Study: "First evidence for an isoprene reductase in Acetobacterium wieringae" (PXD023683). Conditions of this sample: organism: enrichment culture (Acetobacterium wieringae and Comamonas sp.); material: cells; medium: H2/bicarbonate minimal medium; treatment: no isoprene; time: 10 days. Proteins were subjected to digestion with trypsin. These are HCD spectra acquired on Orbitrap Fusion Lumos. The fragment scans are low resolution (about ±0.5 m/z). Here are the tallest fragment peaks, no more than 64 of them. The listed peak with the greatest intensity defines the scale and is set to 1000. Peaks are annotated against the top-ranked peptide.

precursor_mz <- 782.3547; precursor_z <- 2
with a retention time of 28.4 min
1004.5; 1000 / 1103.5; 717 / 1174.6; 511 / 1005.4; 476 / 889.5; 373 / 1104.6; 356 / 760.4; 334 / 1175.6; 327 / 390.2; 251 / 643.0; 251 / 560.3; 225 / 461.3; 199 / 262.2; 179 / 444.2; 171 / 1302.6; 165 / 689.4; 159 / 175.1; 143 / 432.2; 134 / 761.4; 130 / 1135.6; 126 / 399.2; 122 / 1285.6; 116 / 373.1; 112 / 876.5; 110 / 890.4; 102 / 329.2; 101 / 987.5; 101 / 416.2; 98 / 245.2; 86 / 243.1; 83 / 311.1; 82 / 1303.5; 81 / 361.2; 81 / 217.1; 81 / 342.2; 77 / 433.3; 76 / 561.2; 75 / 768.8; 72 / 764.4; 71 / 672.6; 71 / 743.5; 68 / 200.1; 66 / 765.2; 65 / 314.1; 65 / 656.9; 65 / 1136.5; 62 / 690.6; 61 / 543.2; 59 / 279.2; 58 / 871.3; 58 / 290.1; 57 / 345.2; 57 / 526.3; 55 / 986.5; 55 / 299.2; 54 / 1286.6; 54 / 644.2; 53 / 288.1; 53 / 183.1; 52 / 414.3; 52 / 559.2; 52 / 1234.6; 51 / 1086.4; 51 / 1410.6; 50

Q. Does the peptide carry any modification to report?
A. No, none to report.

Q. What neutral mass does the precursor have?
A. That works out to 1562.695 Da: (m/z − 1.00728) × 2.

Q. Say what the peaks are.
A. 175.1 [y1 +R], 290.1 [y2 +D], 361.2 [y3 +A], 432.2 [y4 +A], 689.4 [y6 +EQ], 760.4 [y7 +A], 889.5 [y8 +E], 1004.5 [y9 +D], 1103.5 [y10 +V], 1174.6 [y11 +A], 1302.6 [y12 +Q], 262.2 [b2 +FN], 390.2 [b3 +Q], 461.3 [b4 +A], 414.3 [y4-H2O], 743.5 [y7-NH3], 1086.4 [y10-NH3], 1285.6 [y12-NH3], 643.0 [y12-H2O++], 245.2 [b2-NH3], 373.1 [b3-NH3], 444.2 [b4-NH3], 560.3 [y5 or b5], 987.5 [b9-NH3 or y9-NH3], 690.6 [y6 iso1], 761.4 [y7 iso1], 890.4 [y8 iso1], 1005.4 [y9 iso1], 1104.6 [y10 iso1], 1175.6 [y11 iso1], 1286.6 [y12-NH3 iso1], 1303.5 [y12 iso1]

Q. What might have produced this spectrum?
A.
1) FNQAVDEAEQAADR | 0.99

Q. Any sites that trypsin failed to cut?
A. Zero.

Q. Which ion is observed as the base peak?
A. The peak at m/z 1004.5 is the ion y9, which here means the last 9 residues (DEAEQAADR), charge 1+.

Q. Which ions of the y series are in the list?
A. y1, y2, y3, y4, y6, y7, y8, y9, y10, y11 and y12.

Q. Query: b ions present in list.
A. b2, b3 and b4.